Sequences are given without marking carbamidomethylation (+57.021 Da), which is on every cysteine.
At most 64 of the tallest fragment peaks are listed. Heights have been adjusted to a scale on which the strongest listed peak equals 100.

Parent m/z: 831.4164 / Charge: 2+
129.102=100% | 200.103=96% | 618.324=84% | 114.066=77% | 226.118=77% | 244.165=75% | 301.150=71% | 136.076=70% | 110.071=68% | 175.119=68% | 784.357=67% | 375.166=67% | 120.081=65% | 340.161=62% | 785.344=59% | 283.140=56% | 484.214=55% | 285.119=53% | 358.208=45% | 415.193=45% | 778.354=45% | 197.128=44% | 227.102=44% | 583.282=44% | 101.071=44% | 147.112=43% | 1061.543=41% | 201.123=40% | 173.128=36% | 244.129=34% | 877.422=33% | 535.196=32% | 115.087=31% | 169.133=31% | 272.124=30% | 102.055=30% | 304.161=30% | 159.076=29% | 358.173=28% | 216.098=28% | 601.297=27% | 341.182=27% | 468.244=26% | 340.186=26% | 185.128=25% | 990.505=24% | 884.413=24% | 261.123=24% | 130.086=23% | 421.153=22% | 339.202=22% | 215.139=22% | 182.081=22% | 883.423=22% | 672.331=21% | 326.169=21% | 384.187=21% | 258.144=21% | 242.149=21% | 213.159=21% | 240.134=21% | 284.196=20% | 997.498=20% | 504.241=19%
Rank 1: [+43.0058]-GVTGGSVAIVCPYNPK (probable, 90%)
Calculated mass: 1660.8243 Da
Precursor error: -3.6 ppm
Bond coverage: 12 of 15
Protein: Polymeric immunoglobulin receptor (Pigr, P15083)
Location: 360-375
Organism: Rattus norvegicus
Measured neutral mass: 1660.818 Da
Order taken from the database: G1-V2, S6-V7, P12-Y13
Annotation:
129.102=100% [y(1)-18] | 200.103=96% [b(2)] | 618.324=84% [y(5)] | 114.066=77% [?] | 226.118=77% [internal GSV-18] | 244.165=75% [y(2)] | 301.150=71% [b(3)] | 136.076=70% [immonium Y] | 110.071=68% [?] | 175.119=68% [?] | 784.357=67% [?] | 375.166=67% [internal PYN] | 120.081=65% [?] | 340.161=62% [b(4)-18] | 785.344=59% [?] | 283.140=56% [b(3)-18] | 484.214=55% [b(6)-18] | 285.119=53% [?] | 358.208=45% [y(3)] | 415.193=45% [b(5)] | 778.354=45% [y(6)] | 197.128=44% [?] | 227.102=44% [?] | 583.282=44% [b(7)-18] | 101.071=44% [?] | 147.112=43% [y(1)] | 1061.543=41% [y(9)] | 201.123=40% [?] | 173.128=36% [?] | 244.129=34% [internal GSV] | 877.422=33% [y(7)] | 535.196=32% [internal CPYN] | 115.087=31% [?] | 169.133=31% [?] | 272.124=30% [?] | 102.055=30% [?] | 304.161=30% [?] | 159.076=29% [?] | 358.173=28% [b(4)] | 216.098=28% [internal TGG] | 601.297=27% [b(7)] | 341.182=27% [y(3)-17] | 468.244=26% [?] | 340.186=26% [?] | 185.128=25% [?] | 990.505=24% [y(8)] | 884.413=24% [?] | 261.123=24% [?] | 130.086=23% [y(1)-17] | 421.153=22% [internal CPY] | 339.202=22% [?] | 215.139=22% [?] | 182.081=22% [?] | 883.423=22% [?] | 672.331=21% [b(8)] | 326.169=21% [?] | 384.187=21% [?] | 258.144=21% [internal VTG] | 242.149=21% [?] | 213.159=21% [?] | 240.134=21% [internal VTG-18] | 284.196=20% [internal VAI] | 997.498=20% [?] | 504.241=19% [y(4)-17]

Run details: Species: Rattus norvegicus. Conditions of this sample: method: nanoLC-MS/MS, data-dependent acquisition, label-free. The peptides result from digestion with trypsin.